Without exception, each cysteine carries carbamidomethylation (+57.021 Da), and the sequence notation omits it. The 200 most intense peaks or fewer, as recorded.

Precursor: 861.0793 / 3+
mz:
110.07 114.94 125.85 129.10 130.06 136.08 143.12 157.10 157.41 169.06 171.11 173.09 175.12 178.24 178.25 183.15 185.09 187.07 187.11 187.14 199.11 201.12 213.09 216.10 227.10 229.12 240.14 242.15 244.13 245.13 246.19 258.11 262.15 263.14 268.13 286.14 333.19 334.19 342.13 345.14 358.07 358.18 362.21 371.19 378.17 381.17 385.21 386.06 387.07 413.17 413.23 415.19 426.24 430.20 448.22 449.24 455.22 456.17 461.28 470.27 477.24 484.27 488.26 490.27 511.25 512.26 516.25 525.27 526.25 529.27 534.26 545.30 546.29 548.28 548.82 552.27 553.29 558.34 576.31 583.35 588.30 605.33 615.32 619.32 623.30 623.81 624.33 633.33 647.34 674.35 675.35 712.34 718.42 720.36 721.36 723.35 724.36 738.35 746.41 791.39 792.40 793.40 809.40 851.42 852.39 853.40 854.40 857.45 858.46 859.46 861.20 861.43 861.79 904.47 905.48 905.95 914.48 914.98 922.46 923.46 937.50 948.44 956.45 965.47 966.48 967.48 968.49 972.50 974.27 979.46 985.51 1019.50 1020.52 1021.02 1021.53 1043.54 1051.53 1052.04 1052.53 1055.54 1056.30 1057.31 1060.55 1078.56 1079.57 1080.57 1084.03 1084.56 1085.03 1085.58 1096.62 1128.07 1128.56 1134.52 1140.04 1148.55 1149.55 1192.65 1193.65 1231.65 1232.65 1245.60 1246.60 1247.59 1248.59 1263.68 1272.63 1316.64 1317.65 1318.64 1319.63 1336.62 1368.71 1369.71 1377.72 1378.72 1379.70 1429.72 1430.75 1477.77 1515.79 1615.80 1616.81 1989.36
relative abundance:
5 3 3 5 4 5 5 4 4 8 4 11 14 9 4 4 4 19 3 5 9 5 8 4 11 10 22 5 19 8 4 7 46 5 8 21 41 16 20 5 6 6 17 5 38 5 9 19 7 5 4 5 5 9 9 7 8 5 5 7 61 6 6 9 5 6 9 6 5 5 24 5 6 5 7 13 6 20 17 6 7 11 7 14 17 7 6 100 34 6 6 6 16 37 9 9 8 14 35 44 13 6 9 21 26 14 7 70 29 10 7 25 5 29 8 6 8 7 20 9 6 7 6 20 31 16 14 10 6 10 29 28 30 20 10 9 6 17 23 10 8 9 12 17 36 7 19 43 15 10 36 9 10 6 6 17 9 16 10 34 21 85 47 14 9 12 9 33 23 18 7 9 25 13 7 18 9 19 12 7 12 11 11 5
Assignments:
immonium H: 110.07
b2-18: 169.06
y1: 175.12
b2: 187.07
y2: 262.15
b3-18: 268.13
b3: 286.14
int(PED): 342.13
int(PIM(ox)): 358.18
int(GHW): 381.17
int(APED): 413.17
b4: 415.19
int(PEDL): 455.22
y4: 490.27
int(PEDLA): 526.25
y11(2+): 623.30
y11(2+) M+1: 623.81
y6: 720.36
y6 M+1: 721.36
int(PIM(ox)GHW): 738.35
y7: 791.39
y7 M+1: 792.40
y7 M+2: 793.40
y8: 904.47
y8 M+1: 905.48
y9: 1019.50
y19(2+): 1084.03
y20-17(2+): 1140.04
y10: 1148.55
y10 M+1: 1149.55
y11: 1245.60
y11 M+1: 1246.60
y12: 1316.64
y12 M+1: 1317.65
y13: 1429.72
y14: 1615.80
y14 M+1: 1616.81
Peptide call: EGVEPIM(ox)GHWLAPEDLATELDSR (confidence 99%)
Modified residues: oxidation on M7 | Molecular formula: C112H173N29O39S | Calculated monoisotopic mass: 2580.2166 Da | Mass error: -0.2 ppm | Cleavages seen: 15 of 22 | Organism: Caenorhabditis elegans | Precursor neutral mass: 2580.216 Da | Order not shown by the fragments: E1-G2, P5-H9, T18-E19, L20-D21

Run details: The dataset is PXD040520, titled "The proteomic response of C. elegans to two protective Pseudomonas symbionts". Biological source: Caenorhabditis elegans. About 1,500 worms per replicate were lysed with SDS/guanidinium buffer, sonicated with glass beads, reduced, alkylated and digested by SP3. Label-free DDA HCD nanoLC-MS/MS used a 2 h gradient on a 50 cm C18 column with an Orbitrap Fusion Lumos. Protease: trypsin. Mass spectrometer Orbitrap Fusion Lumos, fragmentation HCD.